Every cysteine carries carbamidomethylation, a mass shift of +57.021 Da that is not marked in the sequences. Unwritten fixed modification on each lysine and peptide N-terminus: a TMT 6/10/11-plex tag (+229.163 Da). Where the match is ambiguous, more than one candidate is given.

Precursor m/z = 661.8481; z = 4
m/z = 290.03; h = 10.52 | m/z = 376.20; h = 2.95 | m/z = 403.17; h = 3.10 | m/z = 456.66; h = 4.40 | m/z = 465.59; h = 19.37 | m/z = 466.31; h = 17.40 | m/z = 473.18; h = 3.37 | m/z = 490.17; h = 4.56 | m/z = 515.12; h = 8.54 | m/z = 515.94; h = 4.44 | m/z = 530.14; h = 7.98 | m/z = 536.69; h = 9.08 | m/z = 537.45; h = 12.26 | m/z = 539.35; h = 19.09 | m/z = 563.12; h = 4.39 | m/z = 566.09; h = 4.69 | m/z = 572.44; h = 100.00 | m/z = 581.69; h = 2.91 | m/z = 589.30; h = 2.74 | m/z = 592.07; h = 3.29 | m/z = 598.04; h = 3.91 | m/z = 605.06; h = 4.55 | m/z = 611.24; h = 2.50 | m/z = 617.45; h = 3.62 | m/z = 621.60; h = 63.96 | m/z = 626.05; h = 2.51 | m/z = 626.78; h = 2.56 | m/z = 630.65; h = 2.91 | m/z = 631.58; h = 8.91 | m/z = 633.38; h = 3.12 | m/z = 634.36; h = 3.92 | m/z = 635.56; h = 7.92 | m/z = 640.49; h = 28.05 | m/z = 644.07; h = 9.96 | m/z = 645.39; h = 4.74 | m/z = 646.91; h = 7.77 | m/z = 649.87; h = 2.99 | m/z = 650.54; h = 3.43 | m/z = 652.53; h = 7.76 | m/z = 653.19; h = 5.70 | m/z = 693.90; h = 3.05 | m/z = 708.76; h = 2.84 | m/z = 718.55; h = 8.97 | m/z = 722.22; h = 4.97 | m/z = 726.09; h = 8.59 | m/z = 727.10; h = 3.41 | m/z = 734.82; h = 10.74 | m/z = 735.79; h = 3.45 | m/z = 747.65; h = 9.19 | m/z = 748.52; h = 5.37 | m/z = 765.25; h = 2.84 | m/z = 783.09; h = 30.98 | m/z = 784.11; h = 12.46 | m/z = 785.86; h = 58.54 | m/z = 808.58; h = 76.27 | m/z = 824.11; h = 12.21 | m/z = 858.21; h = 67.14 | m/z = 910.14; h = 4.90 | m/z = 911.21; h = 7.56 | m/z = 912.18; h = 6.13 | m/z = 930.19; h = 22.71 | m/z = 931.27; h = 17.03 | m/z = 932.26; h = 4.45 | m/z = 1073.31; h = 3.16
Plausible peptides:
1. EHWVHILVPAGFVFGCYLDR (prob. 99%)
Mods: only the fixed ones | Molecular formula: C123[13C]4H183N30[15N]O29S | Calculated monoisotopic mass: 2643.3623 Da | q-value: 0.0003 | Protein's organism: Mus musculus | Order not fixed by the main ion series: E1-G11
Fragment assignments: {"y2": 290.03, "y3": 403.17, "y4": 566.09, "y5": 726.09, "y6": 783.09, "y7": 930.19, "y7++": 465.59, "y8++": 515.12, "b11++": 734.82, "b12++": 808.58, "b12+++": 539.35, "b13++": 858.21, "b15+++": 640.49, "b18+++": 785.86, "b19+++": 824.11, "b13+++ or b7++": 572.44, "y11-NH3++ or y11-H2O++": 644.07, "y5 isotope": 727.10, "y6 isotope": 784.11}

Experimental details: Sampled organism(s): Mus musculus. Digestion: trypsin. For these spectra the fragmentation method was CID. The fragment scans are low resolution (about ±0.5 m/z).